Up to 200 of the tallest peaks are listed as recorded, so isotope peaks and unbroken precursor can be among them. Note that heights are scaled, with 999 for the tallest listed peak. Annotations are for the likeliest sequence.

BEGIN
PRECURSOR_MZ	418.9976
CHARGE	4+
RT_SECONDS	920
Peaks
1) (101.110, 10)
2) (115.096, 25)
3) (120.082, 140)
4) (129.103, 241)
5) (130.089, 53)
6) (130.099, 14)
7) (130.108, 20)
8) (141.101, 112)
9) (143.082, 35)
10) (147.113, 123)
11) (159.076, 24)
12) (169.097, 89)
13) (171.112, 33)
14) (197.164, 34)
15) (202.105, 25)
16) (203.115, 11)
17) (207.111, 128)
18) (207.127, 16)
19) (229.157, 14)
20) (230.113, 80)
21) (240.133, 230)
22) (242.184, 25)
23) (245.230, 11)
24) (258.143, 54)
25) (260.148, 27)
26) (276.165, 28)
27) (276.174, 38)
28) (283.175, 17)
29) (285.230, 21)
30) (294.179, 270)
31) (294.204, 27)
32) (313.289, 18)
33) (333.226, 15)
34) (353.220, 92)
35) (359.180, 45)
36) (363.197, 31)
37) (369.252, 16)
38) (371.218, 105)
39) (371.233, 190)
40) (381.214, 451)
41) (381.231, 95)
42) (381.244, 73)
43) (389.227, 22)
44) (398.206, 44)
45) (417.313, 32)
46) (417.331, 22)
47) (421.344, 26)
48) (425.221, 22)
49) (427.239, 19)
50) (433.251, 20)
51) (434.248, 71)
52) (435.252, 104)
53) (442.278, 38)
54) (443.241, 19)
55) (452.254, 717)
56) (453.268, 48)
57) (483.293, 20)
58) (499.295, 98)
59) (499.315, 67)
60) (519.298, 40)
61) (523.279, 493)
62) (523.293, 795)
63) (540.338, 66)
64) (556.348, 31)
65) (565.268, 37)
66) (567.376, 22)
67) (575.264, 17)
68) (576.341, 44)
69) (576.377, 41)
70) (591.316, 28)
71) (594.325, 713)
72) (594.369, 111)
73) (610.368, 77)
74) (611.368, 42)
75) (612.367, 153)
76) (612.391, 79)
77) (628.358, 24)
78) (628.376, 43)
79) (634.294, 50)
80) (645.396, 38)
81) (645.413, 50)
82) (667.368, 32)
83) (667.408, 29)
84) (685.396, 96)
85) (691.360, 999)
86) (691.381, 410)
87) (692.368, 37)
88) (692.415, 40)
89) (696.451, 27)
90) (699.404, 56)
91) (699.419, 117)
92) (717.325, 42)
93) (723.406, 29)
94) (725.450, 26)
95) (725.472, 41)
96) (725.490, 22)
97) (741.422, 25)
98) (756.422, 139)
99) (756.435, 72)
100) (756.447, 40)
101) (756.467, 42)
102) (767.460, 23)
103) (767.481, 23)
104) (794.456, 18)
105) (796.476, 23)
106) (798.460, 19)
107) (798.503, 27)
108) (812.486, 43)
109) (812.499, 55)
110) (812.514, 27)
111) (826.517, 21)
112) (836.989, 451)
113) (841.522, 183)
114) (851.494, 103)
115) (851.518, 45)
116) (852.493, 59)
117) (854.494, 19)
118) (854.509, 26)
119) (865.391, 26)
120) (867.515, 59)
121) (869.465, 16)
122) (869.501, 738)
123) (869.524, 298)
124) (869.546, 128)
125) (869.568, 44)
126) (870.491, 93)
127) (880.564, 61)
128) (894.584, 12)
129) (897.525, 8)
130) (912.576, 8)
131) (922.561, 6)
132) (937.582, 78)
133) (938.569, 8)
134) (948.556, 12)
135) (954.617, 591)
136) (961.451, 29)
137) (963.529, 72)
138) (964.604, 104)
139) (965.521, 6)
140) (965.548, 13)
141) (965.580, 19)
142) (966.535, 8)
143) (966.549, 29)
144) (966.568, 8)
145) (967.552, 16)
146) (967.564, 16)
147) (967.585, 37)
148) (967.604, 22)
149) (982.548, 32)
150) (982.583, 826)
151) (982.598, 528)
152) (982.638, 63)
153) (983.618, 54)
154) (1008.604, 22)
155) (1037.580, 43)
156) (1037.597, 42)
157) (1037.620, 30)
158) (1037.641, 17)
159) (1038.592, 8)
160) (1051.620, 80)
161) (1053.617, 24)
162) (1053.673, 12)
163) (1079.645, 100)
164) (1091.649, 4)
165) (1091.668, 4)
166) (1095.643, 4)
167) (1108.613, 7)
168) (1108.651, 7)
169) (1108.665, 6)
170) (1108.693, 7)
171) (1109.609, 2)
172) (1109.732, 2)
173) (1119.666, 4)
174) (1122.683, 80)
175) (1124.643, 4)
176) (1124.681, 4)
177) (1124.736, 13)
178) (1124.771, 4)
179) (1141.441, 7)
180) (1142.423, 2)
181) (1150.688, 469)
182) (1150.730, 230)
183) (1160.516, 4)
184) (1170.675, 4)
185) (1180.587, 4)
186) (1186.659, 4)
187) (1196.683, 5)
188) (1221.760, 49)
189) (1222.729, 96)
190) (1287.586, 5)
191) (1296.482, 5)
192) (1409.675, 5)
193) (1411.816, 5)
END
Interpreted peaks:
- 147.113: y(1)
- 294.179: y(2)
- 381.214: y(3)
- 452.254: y(4)
- 523.293: y(5)
- 594.325: y(6)
- 691.381: y(7)
- 258.143: b(2)
- 371.233: b(3)
- 499.315: b(4)
- 628.376: b(5)
- 699.404: b(6)
- 812.486: b(7)
- 869.501: b(8)
- 435.252: b(8)++
- 982.598: b(9)
- 1079.645: b(10)
- 1150.688: b(11)
- 129.103: y(1)-H2O
- 363.197: y(3)-H2O
- 434.248: y(4)-H2O
- 699.419: y(14)-H2O++
- 240.133: b(2)-H2O
- 353.220: b(3)-H2O
- 610.368: b(5)-H2O
- 851.494: b(8)-H2O
- 965.580: b(9)-NH3
- 483.293: b(9)-NH3++
- 1122.683: a(11)
- 836.989: parent++
- 141.101: internal-PA-CO
- 143.082: internal-AA
- 159.076: internal-AS
- 169.097: internal-PA
- 171.112: internal-LG
- 230.113: internal-AAS
- 398.206: internal-PAAAS
- 120.082: Imm-F
- 130.108: y(1)-H2O isotope
- 611.368: b(5)-H2O isotope
- 852.493: b(8)-H2O isotope
Assignment: KELKEALGIPAAASFK
P(correct): 0.99
PTMs: none
Molecular formula: C77H129N19O22
Theoretical neutral mass: 1671.9560 Da
Precursor error: +3.2 ppm
Bond coverage: 14 of 15
Source protein: Bifunctional purine biosynthesis protein ATIC (ATIC, P31939)
Organism: Homo sapiens
Order not shown by the fragments: K1-E2

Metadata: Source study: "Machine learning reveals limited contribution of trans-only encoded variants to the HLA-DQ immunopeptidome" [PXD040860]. The sample comes from Homo sapiens. Sample conditions: run type: fraction series; strain: IHW09090; material: HLA-homozygous B lymphoblastoid cells; medium: RPMI with 15% fetal bovine serum and sodium pyruvate; extract: HLA-DQ-bound peptides (SPVL3 antibody affinity eluate); fraction: RP-HPLC fraction 21. Digestion: none; peptides measured without protease treatment. Instrument | TripleTOF 5600.